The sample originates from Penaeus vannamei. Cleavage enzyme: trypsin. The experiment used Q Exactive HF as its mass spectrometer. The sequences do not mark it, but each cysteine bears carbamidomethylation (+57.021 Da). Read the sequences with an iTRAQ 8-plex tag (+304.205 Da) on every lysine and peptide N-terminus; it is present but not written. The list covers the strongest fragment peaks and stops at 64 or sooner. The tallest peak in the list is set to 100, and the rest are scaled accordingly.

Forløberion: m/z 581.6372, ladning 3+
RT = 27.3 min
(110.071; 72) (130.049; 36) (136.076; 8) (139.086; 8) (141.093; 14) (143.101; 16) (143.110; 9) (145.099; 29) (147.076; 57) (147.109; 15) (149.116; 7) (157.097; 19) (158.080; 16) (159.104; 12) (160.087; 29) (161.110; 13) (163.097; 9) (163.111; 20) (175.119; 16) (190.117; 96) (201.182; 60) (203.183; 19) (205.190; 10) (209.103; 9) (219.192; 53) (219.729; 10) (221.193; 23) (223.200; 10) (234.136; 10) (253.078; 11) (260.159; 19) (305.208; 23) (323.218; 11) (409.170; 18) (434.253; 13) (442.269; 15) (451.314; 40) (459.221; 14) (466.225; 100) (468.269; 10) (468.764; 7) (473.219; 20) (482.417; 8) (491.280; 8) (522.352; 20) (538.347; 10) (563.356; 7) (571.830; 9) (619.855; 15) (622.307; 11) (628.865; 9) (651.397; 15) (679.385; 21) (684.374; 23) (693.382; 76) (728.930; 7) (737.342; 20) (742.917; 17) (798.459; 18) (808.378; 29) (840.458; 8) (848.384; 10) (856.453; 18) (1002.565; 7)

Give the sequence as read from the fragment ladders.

For precursor m/z 581.6372 and charge 3+: neutral mass 1741.890 Da.

The y ions, taken from the C-terminus, build up from water plus a proton (19.018):
y1 451.314: +432.296 = K(+304.21)
y2 522.352: +71.038 = A
y3 651.397: +129.045 = E
y4 798.459: +147.062 = F
From: last y ion; to: whole peptide (MH+); difference: 944.44 = a gap of unknown composition

With a proton (1.007) as the starting point, the b ladder from the N-terminus reads:
b1 434.253: +433.246 = E with the terminal +304.21
b2 491.280: +57.027 = G
b3 622.307: +131.027 = M
b4 737.342: +115.035 = possibly D
b5 808.378: +71.036 = A

Between the cleavages of b 808.378 and y 798.459, by the precursor mass: 137.07 = H

Sequence with mass gaps: EGM[gap 115.035]AHFEAK.

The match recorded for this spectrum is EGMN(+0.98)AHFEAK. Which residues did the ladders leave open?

N(+0.98) weighs 115.027, for the gap of 115.035.
Its calculated mass is 1741.892 Da, and the precursor gives 1741.890.

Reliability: very strong
Assigned peaks: 110.071 immonium H, 305.208 cleaved tag, 434.253 b(1)+, 451.314 y(1)+, 468.269 y(5)++, 473.219 b(6)++, 491.280 b(2)+, 522.352 y(2)+, 622.307 b(3)+, 651.397 y(3)+, 737.342 b(4)+, 798.459 y(4)+, 808.378 b(5)+